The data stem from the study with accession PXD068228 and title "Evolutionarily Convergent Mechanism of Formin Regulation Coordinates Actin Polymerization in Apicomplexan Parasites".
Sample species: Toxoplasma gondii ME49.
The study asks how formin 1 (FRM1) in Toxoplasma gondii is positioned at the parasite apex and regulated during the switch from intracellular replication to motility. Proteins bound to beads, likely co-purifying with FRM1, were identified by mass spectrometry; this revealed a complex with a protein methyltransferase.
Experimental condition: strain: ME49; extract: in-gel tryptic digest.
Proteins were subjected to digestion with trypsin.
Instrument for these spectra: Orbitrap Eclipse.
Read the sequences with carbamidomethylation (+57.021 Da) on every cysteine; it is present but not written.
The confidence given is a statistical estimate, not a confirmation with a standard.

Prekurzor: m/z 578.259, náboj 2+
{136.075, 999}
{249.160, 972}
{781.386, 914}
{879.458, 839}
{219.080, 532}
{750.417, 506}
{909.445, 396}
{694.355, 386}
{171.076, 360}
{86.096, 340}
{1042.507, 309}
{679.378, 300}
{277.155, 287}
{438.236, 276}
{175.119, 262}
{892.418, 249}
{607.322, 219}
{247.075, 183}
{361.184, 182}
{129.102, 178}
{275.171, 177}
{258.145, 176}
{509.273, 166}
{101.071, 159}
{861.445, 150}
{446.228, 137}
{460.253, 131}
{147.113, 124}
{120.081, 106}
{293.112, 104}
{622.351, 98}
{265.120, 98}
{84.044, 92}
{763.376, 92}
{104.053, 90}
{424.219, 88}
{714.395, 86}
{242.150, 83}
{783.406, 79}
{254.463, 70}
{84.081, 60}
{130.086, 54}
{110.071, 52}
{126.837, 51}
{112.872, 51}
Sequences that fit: {"DMQSSFVADR": "99%"}
Chemical formula: C47H74N14O18S; Calculated monoisotopic mass: 1154.5026 Da; Protein match: Immune mapped protein 2 N-terminal domain-containing protein (TGME49_225940, S8F0U5); Protein's organism: Toxoplasma gondii; Measured neutral mass: 1154.503 Da; Residues whose order the peaks leave open: D1-M2, A8-D9
Fragment matches: 175.12 = y1, 361.18 = y3, 460.25 = y4, 607.32 = y5, 694.36 = y6, 781.39 = y7, 909.45 = y8, 247.08 = b2, 763.38 = y7-H2O, 892.42 = y8-NH3, 219.08 = a2, 84.04 = immonium Q-NH3, 101.07 = immonium Q, 104.05 = immonium M, 120.08 = immonium F